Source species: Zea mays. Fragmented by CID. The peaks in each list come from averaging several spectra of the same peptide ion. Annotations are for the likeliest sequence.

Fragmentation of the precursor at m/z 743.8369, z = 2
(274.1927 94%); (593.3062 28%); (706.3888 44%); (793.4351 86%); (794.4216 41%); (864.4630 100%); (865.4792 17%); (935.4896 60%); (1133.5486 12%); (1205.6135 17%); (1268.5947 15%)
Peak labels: 274.1927 y2; 593.3062 y5; 706.3888 y6; 793.4351 y7; 864.4630 y8; 865.4792 y8 isotope; 935.4896 y9; 1133.5486 y11-CH4SO; 1268.5947 y12
Potential peptides:
#1 AM[+15.9949]ADM[+15.9949]AASLGFDVR (99%)
Formula: C61H99N17O22S2 | Calculated mass: 1485.6592 Da | Matched intensity: 89% | Bond coverage: 7 of 13